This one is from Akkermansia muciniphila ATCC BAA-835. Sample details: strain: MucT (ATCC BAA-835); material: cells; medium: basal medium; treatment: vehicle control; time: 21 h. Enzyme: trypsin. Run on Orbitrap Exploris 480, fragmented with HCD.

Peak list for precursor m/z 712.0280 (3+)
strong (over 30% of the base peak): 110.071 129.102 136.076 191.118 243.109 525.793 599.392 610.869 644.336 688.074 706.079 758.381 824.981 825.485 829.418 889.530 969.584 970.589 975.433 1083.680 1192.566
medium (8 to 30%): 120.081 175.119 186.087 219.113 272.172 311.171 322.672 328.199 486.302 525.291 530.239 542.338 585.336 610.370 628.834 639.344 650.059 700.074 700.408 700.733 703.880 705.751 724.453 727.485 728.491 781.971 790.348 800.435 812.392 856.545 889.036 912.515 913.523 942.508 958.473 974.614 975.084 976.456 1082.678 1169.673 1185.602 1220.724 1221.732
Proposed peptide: AFADMKALESGAIANPDEKR
Confidence: 90%
PTMs: none | Formula: C91H148N26O31S | Error: +4.5 ppm | Backbone bonds with an ion: 6 of 19 | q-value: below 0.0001 | Protein match: Glucose-6-phosphate isomerase (pgi, B2UNS2) | Species: Akkermansia muciniphila | Order not fixed by the main ion series: A1-F2, A3-A12, P16-K19
Ion assignments:
y5: 644.336
y7: 829.418
y6: 758.381
b12: 1192.566
a2: 191.118
b2: 219.113
y18++: 958.473
immonium F: 120.081
y8: 942.508
y1: 175.119
y5++: 322.672
y7-NH3: 812.392